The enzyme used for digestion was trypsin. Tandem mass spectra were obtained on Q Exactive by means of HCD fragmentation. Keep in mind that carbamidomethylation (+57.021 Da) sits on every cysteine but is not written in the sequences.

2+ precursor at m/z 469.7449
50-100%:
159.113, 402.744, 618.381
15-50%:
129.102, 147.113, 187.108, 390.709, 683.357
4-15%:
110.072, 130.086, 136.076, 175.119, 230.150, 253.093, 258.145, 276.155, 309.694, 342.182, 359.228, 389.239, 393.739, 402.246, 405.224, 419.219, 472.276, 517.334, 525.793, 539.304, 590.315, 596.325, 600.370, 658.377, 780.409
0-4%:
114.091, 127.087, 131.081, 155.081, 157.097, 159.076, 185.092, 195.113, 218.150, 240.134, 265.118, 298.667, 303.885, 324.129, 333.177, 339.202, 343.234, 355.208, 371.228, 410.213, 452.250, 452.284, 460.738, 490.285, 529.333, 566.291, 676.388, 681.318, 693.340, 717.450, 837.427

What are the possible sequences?
TGPSGHNIR (confidence 99%)

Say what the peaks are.
110.072 is imm H, 131.081 is a2, 159.076 is b2, 175.119 is y1, 298.667 is y5 2+, 333.177 is y6-H2O 2+, 342.182 is y6 2+, 390.709 is y7 2+, 402.246 is y3, 410.213 is y8-H2O 2+, 419.219 is y8 2+, 460.738 is precursor-H2O 2+, 539.304 is y4, 596.325 is y5, 683.357 is y6, 780.409 is y7, 837.427 is y8

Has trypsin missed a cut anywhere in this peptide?
No missed cleavages.

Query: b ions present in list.
b2.

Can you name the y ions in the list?
y1, y3, y4, y5, y6, y7 and y8.